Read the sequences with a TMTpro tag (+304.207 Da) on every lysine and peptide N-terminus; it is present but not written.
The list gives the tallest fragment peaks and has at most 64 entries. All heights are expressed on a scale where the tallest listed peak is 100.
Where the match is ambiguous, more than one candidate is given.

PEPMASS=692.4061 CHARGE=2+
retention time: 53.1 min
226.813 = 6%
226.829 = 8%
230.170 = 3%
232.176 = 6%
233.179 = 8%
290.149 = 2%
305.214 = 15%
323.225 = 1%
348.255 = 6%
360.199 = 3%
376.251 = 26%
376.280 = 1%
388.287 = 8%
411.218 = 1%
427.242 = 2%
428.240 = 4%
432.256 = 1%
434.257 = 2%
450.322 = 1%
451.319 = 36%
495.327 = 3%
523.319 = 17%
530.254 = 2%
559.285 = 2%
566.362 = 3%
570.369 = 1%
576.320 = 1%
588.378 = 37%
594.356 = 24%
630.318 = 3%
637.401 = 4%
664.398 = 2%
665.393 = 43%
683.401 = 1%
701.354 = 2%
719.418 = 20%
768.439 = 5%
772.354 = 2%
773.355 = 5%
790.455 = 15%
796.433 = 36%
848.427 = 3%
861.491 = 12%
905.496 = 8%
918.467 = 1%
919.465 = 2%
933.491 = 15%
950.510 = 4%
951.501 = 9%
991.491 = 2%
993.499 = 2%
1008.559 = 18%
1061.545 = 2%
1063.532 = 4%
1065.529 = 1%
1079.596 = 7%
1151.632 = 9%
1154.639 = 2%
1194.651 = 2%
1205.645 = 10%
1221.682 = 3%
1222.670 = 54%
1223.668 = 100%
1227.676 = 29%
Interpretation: AFAAMHK
Probability correct: 99%
Other possibilities: n/a
PTMs: only the fixed ones
Share of listed intensity explained: 52%
Backbone bonds with an ion: 6 of 6
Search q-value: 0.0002
Neutral mass: 1382.798 Da
Order not fixed by the main ion series: none
Interpreted peaks:
226.813 = 6% <?>
226.829 = 8% <?>
230.170 = 3% <?>
232.176 = 6% <?>
233.179 = 8% <?>
290.149 = 2% <int FAA>
305.214 = 15% <cleaved tag>
323.225 = 1% <?>
348.255 = 6% <a1>
360.199 = 3% <?>
376.251 = 26% <b1>
376.280 = 1% <?>
388.287 = 8% <?>
411.218 = 1% <?>
427.242 = 2% <?>
428.240 = 4% <?>
432.256 = 1% <?>
434.257 = 2% <?>
450.322 = 1% <?>
451.319 = 36% <y1>
495.327 = 3% <a2>
523.319 = 17% <b2>
530.254 = 2% <?>
559.285 = 2% <?>
566.362 = 3% <a3>
570.369 = 1% <y2-H2O>
576.320 = 1% <?>
588.378 = 37% <y2>
594.356 = 24% <b3>
630.318 = 3% <?>
637.401 = 4% <a4>
664.398 = 2% <?>
665.393 = 43% <b4>
683.401 = 1% <parent-H2O²⁺>
701.354 = 2% <?>
719.418 = 20% <y3>
768.439 = 5% <a5>
772.354 = 2% <?>
773.355 = 5% <?>
790.455 = 15% <y4>
796.433 = 36% <b5>
848.427 = 3% <?>
861.491 = 12% <y5>
905.496 = 8% <a6>
918.467 = 1% <?>
919.465 = 2% <?>
933.491 = 15% <b6>
950.510 = 4% <?>
951.501 = 9% <?>
991.491 = 2% <?>
993.499 = 2% <?>
1008.559 = 18% <y6>
1061.545 = 2% <?>
1063.532 = 4% <?>
1065.529 = 1% <?>
1079.596 = 7% <?>
1151.632 = 9% <?>
1154.639 = 2% <?>
1194.651 = 2% <?>
1205.645 = 10% <?>
1221.682 = 3% <?>
1222.670 = 54% <?>
1223.668 = 100% <?>
1227.676 = 29% <?>

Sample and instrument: Peptides were generated by digestion with trypsin. Note that the instrument was Orbitrap Fusion Lumos.